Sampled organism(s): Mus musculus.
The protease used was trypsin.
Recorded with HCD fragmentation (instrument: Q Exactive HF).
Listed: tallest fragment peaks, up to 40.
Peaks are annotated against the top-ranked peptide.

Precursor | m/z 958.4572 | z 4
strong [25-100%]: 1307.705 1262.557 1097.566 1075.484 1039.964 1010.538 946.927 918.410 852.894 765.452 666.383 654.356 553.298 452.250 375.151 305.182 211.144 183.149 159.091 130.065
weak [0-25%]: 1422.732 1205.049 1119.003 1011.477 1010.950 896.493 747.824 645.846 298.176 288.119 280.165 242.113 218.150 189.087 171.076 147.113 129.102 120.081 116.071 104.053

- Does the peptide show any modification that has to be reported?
  The answer is no.

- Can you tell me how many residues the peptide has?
  It contains 33 residues.

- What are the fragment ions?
  - immonium M, 104.05
- immonium F, 120.08
- y1-H2O, 129.10
- y1, 147.11
- immonium W, 159.09
- int. ST-H2O, 171.08
- int. PL-CO, 183.15
- int. ST, 189.09
- int. PL, 211.14
- y2, 218.15
- int. PLS-H2O, 280.17
- int. TAD, 288.12
- int. PLS, 298.18
- y3, 305.18
- int. MGW, 375.15
- y4, 452.25
- y5, 553.30
- y12-NH3++, 645.85
- y12++, 654.36
- y6, 666.38
- b11++, 747.82
- y7, 765.45
- b13++, 852.89
- y8, 896.49
- b14++, 918.41
- b15++, 946.93
- y9, 1010.54
- b16++, 1039.96
- b17++, 1075.48
- y10, 1097.57
- b18++, 1119.00
- b20++, 1205.05
- b21++, 1262.56
- y12, 1307.71
- y13, 1422.73

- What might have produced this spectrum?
  MEFDTRERWENPLMGWASTADPLSNMVLTFSAK
Conf.: confident, 99%

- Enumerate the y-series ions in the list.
  y1, y2, y3, y4, y5, y6, y7, y8, y9, y10, y12 and y13.

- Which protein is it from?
  NADH dehydrogenase [ubiquinone] iron-sulfur protein 4, mitochondrial (Ndufs4, Q9CXZ1), residues 99 to 131.